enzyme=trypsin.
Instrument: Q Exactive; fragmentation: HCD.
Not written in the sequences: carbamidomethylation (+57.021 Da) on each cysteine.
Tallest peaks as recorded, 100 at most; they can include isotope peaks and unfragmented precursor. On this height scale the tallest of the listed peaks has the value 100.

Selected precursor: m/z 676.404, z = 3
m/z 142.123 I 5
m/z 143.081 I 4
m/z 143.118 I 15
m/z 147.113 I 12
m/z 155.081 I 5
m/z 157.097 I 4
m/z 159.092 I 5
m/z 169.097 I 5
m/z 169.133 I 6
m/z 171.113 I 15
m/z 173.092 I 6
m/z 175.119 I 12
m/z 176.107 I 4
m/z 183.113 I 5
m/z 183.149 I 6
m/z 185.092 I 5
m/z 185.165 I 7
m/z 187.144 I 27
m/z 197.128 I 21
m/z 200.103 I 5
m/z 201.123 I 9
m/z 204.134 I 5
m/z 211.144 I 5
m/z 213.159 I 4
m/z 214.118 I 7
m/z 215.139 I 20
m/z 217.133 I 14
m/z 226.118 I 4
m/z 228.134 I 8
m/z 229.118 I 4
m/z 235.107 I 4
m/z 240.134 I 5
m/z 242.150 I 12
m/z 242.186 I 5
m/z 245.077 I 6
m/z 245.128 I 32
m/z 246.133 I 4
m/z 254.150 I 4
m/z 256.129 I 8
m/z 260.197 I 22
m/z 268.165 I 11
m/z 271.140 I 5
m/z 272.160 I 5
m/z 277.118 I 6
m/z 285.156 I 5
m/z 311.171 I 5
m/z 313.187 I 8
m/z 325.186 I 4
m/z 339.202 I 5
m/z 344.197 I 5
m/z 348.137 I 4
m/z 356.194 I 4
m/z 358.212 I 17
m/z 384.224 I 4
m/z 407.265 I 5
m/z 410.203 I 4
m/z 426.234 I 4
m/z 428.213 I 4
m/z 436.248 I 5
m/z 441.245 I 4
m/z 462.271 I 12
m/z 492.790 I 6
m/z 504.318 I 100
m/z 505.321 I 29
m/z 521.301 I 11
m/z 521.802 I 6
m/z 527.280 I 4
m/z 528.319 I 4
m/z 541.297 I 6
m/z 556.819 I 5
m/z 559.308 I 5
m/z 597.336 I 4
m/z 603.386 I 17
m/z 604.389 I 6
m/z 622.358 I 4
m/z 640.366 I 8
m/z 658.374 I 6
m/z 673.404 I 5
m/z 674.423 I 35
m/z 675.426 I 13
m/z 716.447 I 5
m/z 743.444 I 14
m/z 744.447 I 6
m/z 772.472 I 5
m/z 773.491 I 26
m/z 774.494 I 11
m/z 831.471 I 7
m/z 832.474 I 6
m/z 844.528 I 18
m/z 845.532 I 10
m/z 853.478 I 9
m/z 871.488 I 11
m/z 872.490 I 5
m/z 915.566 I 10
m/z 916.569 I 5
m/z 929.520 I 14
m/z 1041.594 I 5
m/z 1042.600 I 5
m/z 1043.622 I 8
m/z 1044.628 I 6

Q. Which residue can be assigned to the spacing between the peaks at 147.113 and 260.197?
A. The spacing of 113.084 matches leucine or isoleucine (L/I), whose residue mass is 113.084.

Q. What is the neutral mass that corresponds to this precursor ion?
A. The neutral mass is 2026.190 Da, from (m/z − 1.00728) × 3.

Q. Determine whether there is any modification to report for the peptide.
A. No, none to report.

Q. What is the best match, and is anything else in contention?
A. LTATTAVVGGLGAAAVAVPFIK
Probability correct: 0.99

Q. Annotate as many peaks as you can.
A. int AA at 143.081 | int AV-CO at 143.118 | y1 at 147.113 | int TA-H2O at 155.081 | int VG at 157.097 | int AV at 171.113 | int TA at 173.092 | a2 at 187.144 | b2-H2O at 197.128 | int GAA at 200.103 | y3++ at 204.134 | int VGG at 214.118 | b2 at 215.139 | int PF-CO at 217.133 | int GGL at 228.134 | int LGA at 242.150 | y2-H2O at 242.186 | int PF at 245.128 | int PF isotope at 246.133 | int TAV-H2O at 254.150 | y2 at 260.197 | b3-H2O at 268.165 | int GAAA at 271.140 | int TAV at 272.160 | int GGLG at 285.156 | int VVGG at 313.187 | int VPF at 344.197 | int PFI at 358.212 | y3 at 407.265 | y4 at 504.318 | y4 isotope at 505.321 | b6-H2O at 541.297 | b6 at 559.308 | y5 at 603.386 | y5 isotope at 604.389 | b7-H2O at 640.366 | b7 at 658.374 | y6 at 674.423 | y6 isotope at 675.426 | y7 at 773.491 | y7 isotope at 774.494 | y8 at 844.528 | y8 isotope at 845.532 | b10-H2O at 853.478 | b10 at 871.488 | b10 isotope at 872.490 | y9 at 915.566 | y9 isotope at 916.569 | b12 at 1041.594 | b12 isotope at 1042.600 | y11 at 1043.622 | y11 isotope at 1044.628

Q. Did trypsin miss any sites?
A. Zero missed sites.

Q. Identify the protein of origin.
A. Ubiquinol-cytochrome c reductase iron-sulfur subunit (VSAL_I2662, B6ELJ3), residues 19 to 40.

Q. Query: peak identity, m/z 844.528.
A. The ion observed at m/z 844.528 is y8. It represents the last 8 residues (AVAVPFIK), charge 1+.

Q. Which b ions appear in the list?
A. b2, b6, b7, b10 and b12.